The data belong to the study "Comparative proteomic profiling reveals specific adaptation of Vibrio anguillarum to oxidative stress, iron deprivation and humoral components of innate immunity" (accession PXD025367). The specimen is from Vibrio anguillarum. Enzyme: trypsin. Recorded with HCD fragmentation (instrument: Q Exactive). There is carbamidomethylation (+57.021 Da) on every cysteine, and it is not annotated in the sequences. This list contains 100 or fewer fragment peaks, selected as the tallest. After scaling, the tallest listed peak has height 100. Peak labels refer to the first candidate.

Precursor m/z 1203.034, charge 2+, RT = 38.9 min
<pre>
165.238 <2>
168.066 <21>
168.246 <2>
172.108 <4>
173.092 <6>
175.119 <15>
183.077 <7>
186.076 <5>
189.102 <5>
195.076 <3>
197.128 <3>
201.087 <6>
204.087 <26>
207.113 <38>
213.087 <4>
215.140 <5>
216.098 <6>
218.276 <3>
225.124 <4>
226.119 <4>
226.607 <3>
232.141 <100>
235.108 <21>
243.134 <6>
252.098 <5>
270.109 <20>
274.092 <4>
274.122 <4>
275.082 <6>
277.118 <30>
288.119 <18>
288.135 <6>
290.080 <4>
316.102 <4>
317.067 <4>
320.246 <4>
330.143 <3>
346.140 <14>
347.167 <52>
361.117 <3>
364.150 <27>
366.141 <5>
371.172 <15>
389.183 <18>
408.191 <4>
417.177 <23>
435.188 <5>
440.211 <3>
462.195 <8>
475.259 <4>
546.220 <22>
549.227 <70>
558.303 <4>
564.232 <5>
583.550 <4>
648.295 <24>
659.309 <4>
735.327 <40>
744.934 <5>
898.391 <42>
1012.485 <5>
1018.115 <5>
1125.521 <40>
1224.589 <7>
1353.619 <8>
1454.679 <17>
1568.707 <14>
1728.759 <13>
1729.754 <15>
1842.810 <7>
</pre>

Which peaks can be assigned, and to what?
173.092: a2+ | 175.119: y1+ | 183.077: b2-H2O+ | 201.087: b2+ | 207.113: internal SF-CO | 215.140: internal EL-CO | 216.098: internal NT | 225.124: internal EL-H2O | 232.141: y2+ | 235.108: internal SF | 243.134: internal EL | 270.109: b3-H2O+ | 274.122: internal LC | 275.082: internal CN | 277.118: internal FE | 288.119: b3+ | 330.143: y3-NH3+ | 346.140: internal SFE-H2O | 347.167: y3+ | 364.150: internal SFE | 417.177: b4-H2O+ | 435.188: b4+ | 462.195: y4+ | 546.220: b5-H2O+ | 549.227: y5+ | 564.232: b5+ | 648.295: y6+ | 659.309: b6-H2O+ | 735.327: y7+ | 898.391: y8+ | 1125.521: y10+ | 1224.589: y11+ | 1353.619: y12+ | 1454.679: y13+ | 1568.707: y14+ | 1728.759: y15+ | 1729.754: y15+ iso1

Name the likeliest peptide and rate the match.
1. EASFELCNTEVNIYSVSDDGR (firm)

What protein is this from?
Lipoprotein (DYL72_12355, A0A191W2H8), residues 29 to 49.